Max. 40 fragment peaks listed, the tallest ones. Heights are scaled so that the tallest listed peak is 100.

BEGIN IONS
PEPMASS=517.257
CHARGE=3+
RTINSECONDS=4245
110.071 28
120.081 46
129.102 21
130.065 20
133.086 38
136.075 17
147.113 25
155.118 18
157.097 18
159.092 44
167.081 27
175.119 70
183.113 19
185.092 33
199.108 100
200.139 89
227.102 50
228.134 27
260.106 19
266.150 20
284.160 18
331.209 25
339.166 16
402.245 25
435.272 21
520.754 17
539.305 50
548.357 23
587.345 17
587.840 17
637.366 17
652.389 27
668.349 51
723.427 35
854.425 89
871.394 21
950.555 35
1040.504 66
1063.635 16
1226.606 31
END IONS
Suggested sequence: PEPSVWWEHAGVR
Probability correct: 99%
PTMs: none; Formula: C72H100N20O19; Theoretical neutral mass: 1548.7474 Da; Intensity explained: 60%; Backbone bonds with an ion: 9 of 12; Protein match: Inactive tyrosine-protein kinase 7 (PTK7, Q13308); Residues: 350-362; Organism: Homo sapiens; Precursor neutral mass: 1548.749 Da; Stretches of unproven order: P1-E2, S4-V5, G11-V12
Ions assigned: y1 = 175.119, y3 = 331.209, y4 = 402.245, y5 = 539.305, y6 = 668.349, y7 = 854.425, y8 = 1040.504, y8^2 = 520.754, y10 = 1226.606, b2 = 227.102, a2 = 199.108, int(GV-CO) = 129.102, int(GV) = 157.097, int(PS-H2O) = 167.081, int(PS) = 185.092, int(AGV) = 228.134, int(PSV-H2O) = 266.150, int(PSV) = 284.160, immonium H = 110.071, immonium W = 159.092

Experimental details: The sample is from Homo sapiens. Recorded for this sample: clinical group: histologically normal; time: adult; material: testis; extract: SDS-PAGE gel protein fractionation; method: gel fractionation, LTQ Orbitrap Elite; fraction: 08. The fragments were produced by HCD.